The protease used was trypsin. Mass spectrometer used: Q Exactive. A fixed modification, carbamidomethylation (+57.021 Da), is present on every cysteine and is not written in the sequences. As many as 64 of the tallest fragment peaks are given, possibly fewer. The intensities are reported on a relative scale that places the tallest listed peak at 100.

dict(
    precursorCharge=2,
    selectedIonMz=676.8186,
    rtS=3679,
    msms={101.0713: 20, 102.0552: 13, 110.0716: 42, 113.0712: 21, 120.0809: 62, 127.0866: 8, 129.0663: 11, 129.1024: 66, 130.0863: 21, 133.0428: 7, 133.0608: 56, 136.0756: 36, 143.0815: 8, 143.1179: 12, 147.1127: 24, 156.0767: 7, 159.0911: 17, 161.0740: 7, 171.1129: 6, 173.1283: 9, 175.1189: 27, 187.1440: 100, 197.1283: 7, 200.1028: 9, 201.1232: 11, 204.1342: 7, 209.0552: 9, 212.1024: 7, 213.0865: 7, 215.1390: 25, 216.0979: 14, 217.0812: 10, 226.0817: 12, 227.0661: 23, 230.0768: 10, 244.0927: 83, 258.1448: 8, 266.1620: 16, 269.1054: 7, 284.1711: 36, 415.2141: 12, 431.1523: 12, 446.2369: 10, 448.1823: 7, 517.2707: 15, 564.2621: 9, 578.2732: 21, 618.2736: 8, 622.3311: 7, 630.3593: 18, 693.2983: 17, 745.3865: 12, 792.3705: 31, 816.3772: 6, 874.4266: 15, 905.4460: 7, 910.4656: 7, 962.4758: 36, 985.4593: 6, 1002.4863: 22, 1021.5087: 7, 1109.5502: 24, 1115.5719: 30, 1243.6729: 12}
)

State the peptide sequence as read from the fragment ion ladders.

Precursor record: m/z 676.8186 | charge 2+ | neutral mass 1351.623 Da.

y series, read from the C-terminus, starting from water plus a proton (19.018):
y1 147.1127: +128.0949 = K
y2 284.1711: +137.0584 = H
y3 415.2141: +131.0430 = M
y4 578.2732: +163.0591 = Y
y5 693.2983: +115.0251 = D
y6 792.3705: +99.0722 = V
y7 905.4460: +113.0755 = L/I
y8 962.4758: +57.0298 = G
y9 1109.5502: +147.0744 = F
Last y ion to MH+: 243.08 = a gap (could be D + Q, or E + N, in either order)

b ions: N-terminus first, starting mass one proton (1.007):
b2 244.0927: +243.0854 = a gap (could be D + Q, or E + N, or G + W, in either order)
b4 448.1823: +204.0896 = a gap (could be F + G, in either order)

Putting the steps together: [243.0854]FGLVDYMHK. This is not a full sequence. Read L as L or I.

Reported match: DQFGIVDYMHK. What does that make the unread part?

The gap of 243.0854 is DQ, calculated 243.086.
Total: 1351.623 Da calculated, 1351.623 Da from the precursor.

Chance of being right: 99%
Fragment matches:
244.0927,b2
129.1024,y1-H2O
120.0809,immonium F
110.0716,immonium H
284.1711,y2
962.4758,y8
136.0756,immonium Y
792.3705,y6
1109.5502,y9
147.1127,y1
227.0661,b2-NH3
130.0863,y1-NH3
578.2732,y4
101.0713,immonium Q
693.2983,y5
266.1620,y2-H2O
216.0979,a2
415.2141,y3
143.1179,int(GI-CO)
431.1523,b4-NH3
226.0817,b2-H2O
446.2369,int(QFGI)
448.1823,b4
269.1054,int(MH)
905.4460,y7
171.1129,int(GI)